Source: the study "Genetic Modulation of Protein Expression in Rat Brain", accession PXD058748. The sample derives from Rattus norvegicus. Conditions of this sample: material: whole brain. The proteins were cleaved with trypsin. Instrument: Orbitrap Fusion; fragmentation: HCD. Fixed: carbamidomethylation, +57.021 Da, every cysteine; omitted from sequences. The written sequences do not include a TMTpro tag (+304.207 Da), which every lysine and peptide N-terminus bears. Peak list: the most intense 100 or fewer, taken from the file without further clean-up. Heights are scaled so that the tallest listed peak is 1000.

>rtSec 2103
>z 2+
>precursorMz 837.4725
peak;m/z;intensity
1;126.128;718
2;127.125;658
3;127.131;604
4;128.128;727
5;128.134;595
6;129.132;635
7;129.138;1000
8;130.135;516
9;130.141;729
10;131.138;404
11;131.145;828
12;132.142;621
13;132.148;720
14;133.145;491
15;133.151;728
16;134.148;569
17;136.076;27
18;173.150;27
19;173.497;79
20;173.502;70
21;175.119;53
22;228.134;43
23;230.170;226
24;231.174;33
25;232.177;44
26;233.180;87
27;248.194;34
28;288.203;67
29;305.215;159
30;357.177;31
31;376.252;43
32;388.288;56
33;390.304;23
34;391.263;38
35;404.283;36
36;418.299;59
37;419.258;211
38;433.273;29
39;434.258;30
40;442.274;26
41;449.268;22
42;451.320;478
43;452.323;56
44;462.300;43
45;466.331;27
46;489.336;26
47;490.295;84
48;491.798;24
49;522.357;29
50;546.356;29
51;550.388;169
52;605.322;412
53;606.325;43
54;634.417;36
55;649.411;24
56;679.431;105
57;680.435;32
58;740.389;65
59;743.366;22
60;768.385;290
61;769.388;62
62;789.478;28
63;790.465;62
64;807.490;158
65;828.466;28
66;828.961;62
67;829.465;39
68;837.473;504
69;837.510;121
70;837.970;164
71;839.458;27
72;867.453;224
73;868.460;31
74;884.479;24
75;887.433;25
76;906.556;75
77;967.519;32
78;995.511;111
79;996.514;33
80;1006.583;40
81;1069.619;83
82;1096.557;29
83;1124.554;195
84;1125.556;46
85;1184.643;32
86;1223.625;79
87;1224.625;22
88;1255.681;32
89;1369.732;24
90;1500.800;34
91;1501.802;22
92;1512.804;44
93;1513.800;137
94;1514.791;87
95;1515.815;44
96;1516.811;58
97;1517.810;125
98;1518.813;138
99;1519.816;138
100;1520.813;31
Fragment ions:
451.32: y(1)
550.39: y(2)
679.43: y(3)
807.49: y(4)
906.56: y(5)
1069.62: y(6)
1184.64: y(7)
1255.68: y(8)
419.26: b(1)
490.30: b(2)
605.32: b(3)
768.39: b(4)
867.45: b(5)
995.51: b(6)
1124.55: b(7)
1223.63: b(8)
789.48: y(4)-H2O
790.47: y(4)-NH3
391.26: a(1)
462.30: a(2)
740.39: a(4)
839.46: a(5)
967.52: a(6)
1096.56: a(7)
828.47: parent-H2O++
828.96: parent-NH3++
837.47: parent++
228.13: internal-VQ
357.18: internal-VQE
136.08: Imm-Y
305.22: tag ion
126.13: tag reporter
127.13: tag reporter
127.13: tag reporter
128.13: tag reporter
128.13: tag reporter
129.13: tag reporter
129.14: tag reporter
130.14: tag reporter
130.14: tag reporter
131.14: tag reporter
131.15: tag reporter
132.14: tag reporter
132.15: tag reporter
133.15: tag reporter
133.15: tag reporter
134.15: tag reporter
452.32: y(1) M+1
606.33: b(3) M+1
680.44: y(3) M+1
769.39: b(4) M+1
829.47: parent-NH3++ M+1
837.97: parent++ M+1
868.46: b(5) M+1
996.51: b(6) M+1
1125.56: b(7) M+1
1224.63: b(8) M+1
Peptide call: NADYVQEVK
Probability: 0.99
Precursor error: +1.4 ppm
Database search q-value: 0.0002
Protein: Vesicle amine transport 1-like (Vat1l, M0R3N4)
Stretches of unproven order: none